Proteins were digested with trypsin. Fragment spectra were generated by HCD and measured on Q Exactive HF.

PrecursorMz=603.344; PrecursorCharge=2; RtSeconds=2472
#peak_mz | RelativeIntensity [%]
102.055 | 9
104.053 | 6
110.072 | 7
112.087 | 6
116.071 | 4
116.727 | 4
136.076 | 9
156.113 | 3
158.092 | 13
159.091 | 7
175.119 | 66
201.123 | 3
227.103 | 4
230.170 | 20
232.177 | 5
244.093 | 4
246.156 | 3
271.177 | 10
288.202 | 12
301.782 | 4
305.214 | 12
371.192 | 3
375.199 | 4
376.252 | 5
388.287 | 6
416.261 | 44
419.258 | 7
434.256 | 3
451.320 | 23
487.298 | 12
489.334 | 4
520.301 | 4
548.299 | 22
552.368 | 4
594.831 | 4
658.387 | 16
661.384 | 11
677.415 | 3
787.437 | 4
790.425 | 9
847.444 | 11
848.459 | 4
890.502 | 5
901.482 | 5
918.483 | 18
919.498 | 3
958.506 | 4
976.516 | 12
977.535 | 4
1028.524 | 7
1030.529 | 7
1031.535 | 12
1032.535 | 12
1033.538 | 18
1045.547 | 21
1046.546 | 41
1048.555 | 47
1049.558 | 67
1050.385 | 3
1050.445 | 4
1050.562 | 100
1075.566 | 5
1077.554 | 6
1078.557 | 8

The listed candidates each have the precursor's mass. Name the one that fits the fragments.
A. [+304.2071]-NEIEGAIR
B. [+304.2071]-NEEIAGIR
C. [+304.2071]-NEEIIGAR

A fits best.

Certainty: 99%
Interpreted peaks: 102.055 [immonium E], 112.087 [immonium R-NH3], 158.092 [y1-NH3], 175.119 [y1], 271.177 [y2-NH3], 288.202 [y2], 305.214 [tag ion], 371.192 [IEGA internal], 416.261 [y4], 419.258 [b1], 520.301 [a2], 548.299 [b2], 594.831 [prec-NH3(2+)], 658.387 [y6], 661.384 [b3], 787.437 [y7], 790.425 [b4], 847.444 [b5], 918.483 [b6]